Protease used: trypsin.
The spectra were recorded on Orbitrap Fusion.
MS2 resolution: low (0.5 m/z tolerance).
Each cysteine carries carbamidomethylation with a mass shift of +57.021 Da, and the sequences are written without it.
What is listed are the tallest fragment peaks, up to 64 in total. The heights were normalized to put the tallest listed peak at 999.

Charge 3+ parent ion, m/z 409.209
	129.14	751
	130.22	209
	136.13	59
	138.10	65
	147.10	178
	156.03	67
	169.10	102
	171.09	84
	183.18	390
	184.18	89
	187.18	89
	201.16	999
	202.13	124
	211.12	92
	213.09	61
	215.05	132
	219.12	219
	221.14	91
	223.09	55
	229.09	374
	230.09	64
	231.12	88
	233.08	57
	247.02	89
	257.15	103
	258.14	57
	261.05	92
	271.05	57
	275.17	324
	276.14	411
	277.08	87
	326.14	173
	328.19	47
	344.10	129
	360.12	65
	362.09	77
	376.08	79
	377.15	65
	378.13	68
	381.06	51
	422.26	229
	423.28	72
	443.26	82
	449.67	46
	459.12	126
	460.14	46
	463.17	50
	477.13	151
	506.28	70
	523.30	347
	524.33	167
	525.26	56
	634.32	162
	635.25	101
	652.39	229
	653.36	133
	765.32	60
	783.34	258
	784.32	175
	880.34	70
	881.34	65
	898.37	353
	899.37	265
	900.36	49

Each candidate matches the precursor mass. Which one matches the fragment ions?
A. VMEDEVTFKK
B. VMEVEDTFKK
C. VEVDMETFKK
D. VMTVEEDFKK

Result: C, VEVDMETFKK. Matching the b and y ions to the spectrum gives 8 for A, 8 for B, 12 for C and 5 for D.

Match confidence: 99%
Peak identities: y1 +K = 147.10, y2 +K = 275.17, y2²⁺ = 138.10, y3 +F = 422.26, y4 +T = 523.30, y5 +E = 652.39, y6 +M = 783.34, y7 +D = 898.37, y7²⁺ = 449.67, b2 +VE = 229.09, b3 +V = 328.19, b4 +D = 443.26, y1-H2O = 129.14, y2-H2O = 257.15, y4-NH3 = 506.28, y5-H2O = 634.32, b2-H2O = 211.12, a2 = 201.16, y3+i = 423.28